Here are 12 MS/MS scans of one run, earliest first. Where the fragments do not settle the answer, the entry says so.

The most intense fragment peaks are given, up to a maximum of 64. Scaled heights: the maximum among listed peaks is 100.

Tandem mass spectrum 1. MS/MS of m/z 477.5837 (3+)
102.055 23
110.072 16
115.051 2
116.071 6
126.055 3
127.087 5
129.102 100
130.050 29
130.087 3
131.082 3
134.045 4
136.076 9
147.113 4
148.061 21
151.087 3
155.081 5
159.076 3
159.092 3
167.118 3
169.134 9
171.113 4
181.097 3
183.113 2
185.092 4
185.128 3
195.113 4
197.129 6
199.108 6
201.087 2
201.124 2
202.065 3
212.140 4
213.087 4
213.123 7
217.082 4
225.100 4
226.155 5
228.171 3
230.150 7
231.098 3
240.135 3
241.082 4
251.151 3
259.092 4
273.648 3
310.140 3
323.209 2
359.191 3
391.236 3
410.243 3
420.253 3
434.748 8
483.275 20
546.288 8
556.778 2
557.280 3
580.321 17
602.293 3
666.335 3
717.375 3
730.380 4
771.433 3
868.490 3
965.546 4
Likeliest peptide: VKEEDIHPRNPP (good, 95%)
Molecular formula: C62H99N19O20 | Bond coverage: 7 of 11
What each peak is: E immonium (102.055) | H immonium (110.072) | y1+ (116.071) | y2-H2O+ (195.113) | y2+ (213.123) | b2+ (228.171) | y3-NH3+ (310.140) | y6++ (359.191) | y4+ (483.275) | y5+ (580.321) | y10++ (602.293) | y11++ (666.335) | y6+ (717.375)

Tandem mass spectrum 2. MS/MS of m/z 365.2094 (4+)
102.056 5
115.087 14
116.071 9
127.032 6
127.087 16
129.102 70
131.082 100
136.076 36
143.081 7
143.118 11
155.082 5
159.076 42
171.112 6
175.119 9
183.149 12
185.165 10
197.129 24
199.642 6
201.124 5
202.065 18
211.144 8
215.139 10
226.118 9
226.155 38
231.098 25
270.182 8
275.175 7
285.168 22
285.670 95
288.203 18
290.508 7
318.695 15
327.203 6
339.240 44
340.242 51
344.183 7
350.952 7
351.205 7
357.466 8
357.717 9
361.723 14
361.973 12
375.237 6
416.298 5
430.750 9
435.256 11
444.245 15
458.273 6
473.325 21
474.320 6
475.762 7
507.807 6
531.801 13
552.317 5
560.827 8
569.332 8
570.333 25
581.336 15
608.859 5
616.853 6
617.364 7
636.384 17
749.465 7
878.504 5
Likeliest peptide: GPAAVYLRKPEKE (fair, 75%)
What each peak is: E immonium (102.056) | a2+ (127.087) | Y immonium (136.076) | b2+ (155.082) | b3+ (226.118) | y12++++ (350.952) | y12++++ 13C (351.205) | y8++ (531.801) | y9++ (581.336) | y10++ (616.853)

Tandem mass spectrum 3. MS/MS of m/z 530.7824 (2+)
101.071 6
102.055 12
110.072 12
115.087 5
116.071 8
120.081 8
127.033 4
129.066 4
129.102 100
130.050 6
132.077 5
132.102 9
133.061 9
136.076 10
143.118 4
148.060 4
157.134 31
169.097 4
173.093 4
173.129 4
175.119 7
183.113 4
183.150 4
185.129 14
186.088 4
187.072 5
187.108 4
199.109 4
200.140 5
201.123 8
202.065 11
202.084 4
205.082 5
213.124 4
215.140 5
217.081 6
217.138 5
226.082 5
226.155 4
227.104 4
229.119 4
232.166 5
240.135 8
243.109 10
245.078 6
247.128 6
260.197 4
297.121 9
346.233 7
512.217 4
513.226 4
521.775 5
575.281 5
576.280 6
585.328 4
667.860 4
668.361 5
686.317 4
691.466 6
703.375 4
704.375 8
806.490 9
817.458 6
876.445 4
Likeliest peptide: KADKEIEDL (tentative, 45%)
What each peak is: E immonium (102.055) | y1+ (132.102) | b2-NH3+ (183.113) | b2+ (200.140) | y2-H2O+ (229.119) | y2+ (247.128) | precursor-H2O++ (521.775) | b6-NH3+ (668.361)

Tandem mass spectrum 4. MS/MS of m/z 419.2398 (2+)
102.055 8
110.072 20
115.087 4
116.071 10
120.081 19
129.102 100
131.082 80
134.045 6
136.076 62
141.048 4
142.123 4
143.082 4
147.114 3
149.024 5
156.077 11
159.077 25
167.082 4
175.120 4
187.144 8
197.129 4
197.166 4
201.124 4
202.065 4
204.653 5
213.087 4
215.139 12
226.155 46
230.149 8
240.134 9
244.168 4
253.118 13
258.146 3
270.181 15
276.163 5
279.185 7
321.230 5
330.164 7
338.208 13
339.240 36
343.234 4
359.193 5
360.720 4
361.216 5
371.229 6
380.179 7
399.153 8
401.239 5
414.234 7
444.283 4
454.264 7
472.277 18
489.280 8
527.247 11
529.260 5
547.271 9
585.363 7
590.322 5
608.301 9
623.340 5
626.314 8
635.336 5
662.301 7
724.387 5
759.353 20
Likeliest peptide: LTKEIYA (good, 85%)
Molecular formula: C39H64N8O12 | Bond coverage: 5 of 6
What each peak is: E immonium (102.055) | Y immonium (136.076) | a2+ (187.144) | b2-H2O+ (197.129) | b2+ (215.139) | y2+ (253.118) | b3+ (343.234) | a4+ (444.283) | b4-H2O+ (454.264) | b4+ (472.277) | b5+ (585.363) | y5+ (623.340) | y6+ (724.387)

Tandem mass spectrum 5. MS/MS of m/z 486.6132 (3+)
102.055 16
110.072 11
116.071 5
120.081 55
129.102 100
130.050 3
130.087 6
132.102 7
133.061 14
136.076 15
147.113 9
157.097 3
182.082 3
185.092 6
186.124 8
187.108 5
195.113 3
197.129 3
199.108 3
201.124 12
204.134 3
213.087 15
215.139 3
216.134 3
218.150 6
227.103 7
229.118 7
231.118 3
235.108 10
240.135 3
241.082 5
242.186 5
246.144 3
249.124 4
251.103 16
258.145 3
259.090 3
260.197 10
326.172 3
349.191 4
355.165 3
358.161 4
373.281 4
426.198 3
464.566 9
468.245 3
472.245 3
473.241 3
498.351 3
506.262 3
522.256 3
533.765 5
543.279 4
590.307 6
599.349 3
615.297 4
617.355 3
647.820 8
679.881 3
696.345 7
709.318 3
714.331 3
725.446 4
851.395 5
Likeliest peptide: VGKADKEIEDLKI (firm, 98%)
Molecular formula: C64H112N16O22 | Bond coverage: 7 of 12 | Source protein: Troponin I (B9VJM2)
What each peak is: E immonium (102.055) | a2+ (129.102) | y1+ (132.102) | b2+ (157.097) | y2-H2O+ (242.186) | y2+ (260.197) | int. IED (358.161) | y3+ (373.281) | b10++ (543.279) | b6+ (599.349) | y5+ (617.355) | y12++ (679.881)

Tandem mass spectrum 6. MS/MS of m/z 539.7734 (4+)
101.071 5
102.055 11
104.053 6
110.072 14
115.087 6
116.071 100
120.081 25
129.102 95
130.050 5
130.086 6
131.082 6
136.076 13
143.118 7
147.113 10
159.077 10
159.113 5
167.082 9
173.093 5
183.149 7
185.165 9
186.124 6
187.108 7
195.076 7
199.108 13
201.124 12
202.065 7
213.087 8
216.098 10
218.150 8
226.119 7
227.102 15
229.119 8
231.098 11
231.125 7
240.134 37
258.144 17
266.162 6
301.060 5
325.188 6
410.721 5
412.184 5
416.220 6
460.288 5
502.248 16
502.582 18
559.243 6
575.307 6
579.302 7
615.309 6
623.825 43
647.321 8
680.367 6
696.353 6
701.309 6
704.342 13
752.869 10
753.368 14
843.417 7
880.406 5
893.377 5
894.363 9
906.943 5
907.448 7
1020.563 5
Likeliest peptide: KHKTDLNFENLKGGDDLDP (tentative, 60%)
What each peak is: E immonium (102.055) | H immonium (110.072) | y1+ (116.071) | F immonium (120.081) | y2-H2O+ (213.087) | y2+ (231.098) | b2+ (266.162) | b7-NH3++ (410.721) | b16++ (906.943) | b16++ 13C (907.448)

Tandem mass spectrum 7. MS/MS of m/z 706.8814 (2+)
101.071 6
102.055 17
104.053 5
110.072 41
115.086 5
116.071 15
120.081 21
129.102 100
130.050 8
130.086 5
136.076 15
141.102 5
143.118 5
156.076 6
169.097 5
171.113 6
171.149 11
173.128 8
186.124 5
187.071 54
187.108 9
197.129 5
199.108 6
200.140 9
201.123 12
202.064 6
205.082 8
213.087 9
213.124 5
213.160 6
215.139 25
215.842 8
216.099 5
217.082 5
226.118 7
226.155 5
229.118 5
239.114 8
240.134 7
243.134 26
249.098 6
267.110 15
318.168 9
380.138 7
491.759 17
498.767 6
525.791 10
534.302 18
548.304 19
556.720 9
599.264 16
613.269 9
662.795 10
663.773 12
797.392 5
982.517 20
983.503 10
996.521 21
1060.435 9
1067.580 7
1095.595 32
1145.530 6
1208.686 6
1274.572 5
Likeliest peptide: no reliable match

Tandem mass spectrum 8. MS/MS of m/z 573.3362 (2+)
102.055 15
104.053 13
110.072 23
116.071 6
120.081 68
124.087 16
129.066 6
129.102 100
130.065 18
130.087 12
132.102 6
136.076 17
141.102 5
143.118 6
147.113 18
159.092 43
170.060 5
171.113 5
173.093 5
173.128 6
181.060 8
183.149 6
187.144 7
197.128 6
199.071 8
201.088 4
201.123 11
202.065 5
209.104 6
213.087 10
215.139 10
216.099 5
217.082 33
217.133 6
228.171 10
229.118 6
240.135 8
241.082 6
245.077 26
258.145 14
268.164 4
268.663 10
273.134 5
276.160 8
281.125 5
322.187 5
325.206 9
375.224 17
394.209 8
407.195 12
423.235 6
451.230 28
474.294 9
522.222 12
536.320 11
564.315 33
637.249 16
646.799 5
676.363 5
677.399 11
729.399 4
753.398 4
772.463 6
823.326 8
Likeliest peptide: none found

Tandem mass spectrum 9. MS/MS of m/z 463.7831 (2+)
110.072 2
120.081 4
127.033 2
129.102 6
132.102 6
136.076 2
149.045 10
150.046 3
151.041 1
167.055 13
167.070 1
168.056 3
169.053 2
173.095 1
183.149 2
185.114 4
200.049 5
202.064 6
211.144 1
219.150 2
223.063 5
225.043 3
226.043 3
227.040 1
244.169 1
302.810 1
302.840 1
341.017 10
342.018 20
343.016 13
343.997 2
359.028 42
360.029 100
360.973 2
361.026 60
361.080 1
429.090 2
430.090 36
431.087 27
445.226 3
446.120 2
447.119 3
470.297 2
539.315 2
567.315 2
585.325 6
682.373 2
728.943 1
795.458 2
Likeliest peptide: KDLLDPII (fair, 70%)
What each peak is: y1+ (132.102) | b4+ (470.297) | b5-H2O+ (567.315) | b5+ (585.325) | b6+ (682.373) | b7+ (795.458)

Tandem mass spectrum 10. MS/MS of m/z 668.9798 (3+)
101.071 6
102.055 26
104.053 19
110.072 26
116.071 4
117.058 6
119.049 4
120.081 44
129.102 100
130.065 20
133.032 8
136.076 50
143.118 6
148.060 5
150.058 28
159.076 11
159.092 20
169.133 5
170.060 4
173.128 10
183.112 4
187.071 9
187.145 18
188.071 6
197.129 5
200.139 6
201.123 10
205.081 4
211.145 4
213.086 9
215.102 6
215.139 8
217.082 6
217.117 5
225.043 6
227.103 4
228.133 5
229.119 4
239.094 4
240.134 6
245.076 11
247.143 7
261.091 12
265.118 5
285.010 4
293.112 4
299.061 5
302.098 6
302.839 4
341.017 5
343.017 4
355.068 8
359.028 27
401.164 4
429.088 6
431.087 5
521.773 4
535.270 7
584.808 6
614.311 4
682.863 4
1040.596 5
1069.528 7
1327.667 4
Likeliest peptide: none found

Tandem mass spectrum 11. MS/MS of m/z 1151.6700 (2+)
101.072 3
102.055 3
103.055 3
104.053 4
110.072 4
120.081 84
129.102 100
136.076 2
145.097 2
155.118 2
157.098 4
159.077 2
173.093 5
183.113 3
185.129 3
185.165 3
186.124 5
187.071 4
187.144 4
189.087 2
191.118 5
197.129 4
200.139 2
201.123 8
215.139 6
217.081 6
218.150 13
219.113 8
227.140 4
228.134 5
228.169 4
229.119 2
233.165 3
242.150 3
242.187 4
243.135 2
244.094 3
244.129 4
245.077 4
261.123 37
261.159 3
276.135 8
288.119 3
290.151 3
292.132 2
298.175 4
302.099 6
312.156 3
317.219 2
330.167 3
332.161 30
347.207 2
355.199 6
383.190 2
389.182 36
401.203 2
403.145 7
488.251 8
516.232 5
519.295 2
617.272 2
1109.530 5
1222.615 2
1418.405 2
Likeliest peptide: unknown

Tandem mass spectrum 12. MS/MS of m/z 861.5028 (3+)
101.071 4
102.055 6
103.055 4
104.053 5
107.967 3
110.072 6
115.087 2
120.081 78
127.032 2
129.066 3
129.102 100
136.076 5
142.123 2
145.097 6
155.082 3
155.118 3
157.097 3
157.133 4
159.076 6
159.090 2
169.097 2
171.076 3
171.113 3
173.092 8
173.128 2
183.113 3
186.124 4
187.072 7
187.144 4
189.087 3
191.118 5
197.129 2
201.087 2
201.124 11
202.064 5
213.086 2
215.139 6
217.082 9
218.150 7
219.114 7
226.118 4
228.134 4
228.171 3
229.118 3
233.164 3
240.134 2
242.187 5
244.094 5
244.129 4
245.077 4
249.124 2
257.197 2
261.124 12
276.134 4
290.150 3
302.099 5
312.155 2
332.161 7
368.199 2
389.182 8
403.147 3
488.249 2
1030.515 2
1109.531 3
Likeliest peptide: none found

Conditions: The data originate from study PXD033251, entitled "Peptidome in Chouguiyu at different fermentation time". The sample is from Siniperca chuatsi. Experimental condition: material: fermented fish (Chouguiyu); treatment: spontaneous fermentation; time: 8 days fermentation; extract: peptide extract (0.01 M HCl, ethanol deproteinised). No enzymatic digestion preceded the measurement of these peptides. Instrument = Q Exactive HF; fragmentation = HCD.